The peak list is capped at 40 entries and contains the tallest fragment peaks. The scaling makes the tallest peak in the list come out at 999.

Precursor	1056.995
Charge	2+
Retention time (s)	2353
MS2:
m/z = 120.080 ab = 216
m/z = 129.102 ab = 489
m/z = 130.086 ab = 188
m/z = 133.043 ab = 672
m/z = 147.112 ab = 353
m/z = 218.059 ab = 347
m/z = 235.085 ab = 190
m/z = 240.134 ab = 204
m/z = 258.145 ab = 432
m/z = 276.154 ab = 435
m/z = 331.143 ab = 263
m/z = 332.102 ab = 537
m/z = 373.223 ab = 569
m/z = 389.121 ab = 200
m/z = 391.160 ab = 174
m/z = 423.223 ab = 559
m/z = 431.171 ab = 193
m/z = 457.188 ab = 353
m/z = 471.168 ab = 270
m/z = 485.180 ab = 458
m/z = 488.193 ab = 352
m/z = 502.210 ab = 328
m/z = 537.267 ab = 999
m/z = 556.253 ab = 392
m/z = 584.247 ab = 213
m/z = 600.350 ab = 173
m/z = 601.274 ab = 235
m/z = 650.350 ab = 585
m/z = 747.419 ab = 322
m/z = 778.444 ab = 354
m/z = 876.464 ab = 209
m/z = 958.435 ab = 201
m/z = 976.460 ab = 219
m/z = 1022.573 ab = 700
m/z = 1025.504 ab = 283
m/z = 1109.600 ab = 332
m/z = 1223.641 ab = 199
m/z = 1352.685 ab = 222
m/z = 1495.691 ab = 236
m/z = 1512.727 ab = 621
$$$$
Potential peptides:
* IGC[+57.0215]GNVC[+57.0215]ENSPFKINFEK (prob. 0.99)
Elemental formula: C91H141N25O29S2
Monoisotopic mass: 2111.9768 Da
Neutral mass: 2111.975 Da
Order taken from the database: I1-C3, G4-N5, P11-F12
Fragment assignments: 537.267 y4; 1022.573 y8; 133.043 Imm-C(cam); 1512.727 y12; 650.350 y5; 373.223 int. PFK; 423.223 y3; 332.102 int. C[+57.0215]GN; 129.102 y1-H2O; 485.180 b5-NH3; 276.154 y2; 258.145 y2-H2O; 778.444 y6; 147.112 y1; 218.059 int. GC[+57.0215]; 1109.600 y9; 502.210 b5; 747.419 int. PFKINF; 331.143 b3; 1495.691 y12-NH3; 601.274 b6; 1352.685 y11; 120.080 Imm-F; 584.247 b6-NH3; 389.121 int. GC[+57.0215]GN; 1223.641 y10; 431.171 int. C[+57.0215]GNV; 130.086 y1-NH3; 391.160 int. NFE; 600.350 int. PFKIN

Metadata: Sample conditions: run type: standard. Peptide fragmentation: HCD. No biological sample was used; the peptides were synthesised.